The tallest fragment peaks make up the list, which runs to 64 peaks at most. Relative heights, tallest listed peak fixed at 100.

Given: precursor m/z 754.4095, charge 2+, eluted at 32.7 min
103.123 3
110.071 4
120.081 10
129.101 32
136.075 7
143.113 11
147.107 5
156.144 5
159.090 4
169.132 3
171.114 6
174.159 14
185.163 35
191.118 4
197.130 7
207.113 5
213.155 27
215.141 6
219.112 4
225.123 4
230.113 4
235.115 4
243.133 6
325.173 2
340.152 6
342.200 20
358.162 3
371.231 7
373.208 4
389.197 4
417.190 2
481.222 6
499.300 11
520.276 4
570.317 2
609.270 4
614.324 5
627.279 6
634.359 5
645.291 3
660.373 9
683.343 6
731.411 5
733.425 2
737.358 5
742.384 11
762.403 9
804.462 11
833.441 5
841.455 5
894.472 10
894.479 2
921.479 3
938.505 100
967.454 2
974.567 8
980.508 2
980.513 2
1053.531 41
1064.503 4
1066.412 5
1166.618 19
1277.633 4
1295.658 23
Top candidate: VIEIDPVQDQPVR
Probability: 99%
Molecular formula: C66H110N18O22; Error: +0.2 ppm; Share of listed intensity explained: 53%; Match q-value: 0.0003; Residues whose order the peaks leave open: V1-I2, Q10-R13
Peak identities: 938.505 y8, 1053.531 y9, 185.163 a2, 1295.658 y11, 342.200 b3, 1166.618 y10, 499.300 y4, 742.384 y6, 197.130 int PV, 243.133 int IE, 215.141 int IE-CO, 340.152 int EID-H2O, 614.324 y5, 841.455 y7, 1277.633 y11-H2O, 225.123 int IE-H2O, 358.162 int EID, 169.132 int PV-CO, 921.479 y8-NH3, 894.479 b8, 570.317 b5

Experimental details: Proteins were proteolysed with trypsin.